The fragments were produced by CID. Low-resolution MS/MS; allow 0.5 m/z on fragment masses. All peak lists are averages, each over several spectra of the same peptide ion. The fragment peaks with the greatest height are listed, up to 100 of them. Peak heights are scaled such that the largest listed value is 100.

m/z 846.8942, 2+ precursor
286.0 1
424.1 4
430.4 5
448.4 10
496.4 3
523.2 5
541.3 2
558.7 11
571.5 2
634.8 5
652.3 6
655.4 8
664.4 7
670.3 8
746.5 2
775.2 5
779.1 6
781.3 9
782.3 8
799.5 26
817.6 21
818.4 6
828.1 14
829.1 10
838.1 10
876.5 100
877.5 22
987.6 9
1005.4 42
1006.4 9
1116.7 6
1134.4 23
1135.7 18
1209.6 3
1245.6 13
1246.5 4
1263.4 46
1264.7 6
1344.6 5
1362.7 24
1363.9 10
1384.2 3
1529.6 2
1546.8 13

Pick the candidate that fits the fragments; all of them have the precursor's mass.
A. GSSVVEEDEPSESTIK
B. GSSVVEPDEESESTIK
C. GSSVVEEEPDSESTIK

Option C: GSSVVEEEPDSESTIK.

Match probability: 0.99
Peak assignments: 448.4 [y4+]; 541.3 [b6-H2O+]; 664.4 [y6+]; 670.3 [b7-H2O+]; 775.2 [y14++]; 799.5 [b8-H2O+]; 817.6 [b8+]; 838.1 [p-H2O++]; 876.5 [y8+]; 877.5 [y8+ 13C]; 987.6 [y9-H2O+]; 1005.4 [y9+]; 1006.4 [y9+ 13C]; 1134.4 [y10+]; 1245.6 [b12+]; 1263.4 [y11+]; 1344.6 [y12-H2O+]; 1362.7 [y12+]; 1546.8 [b15+]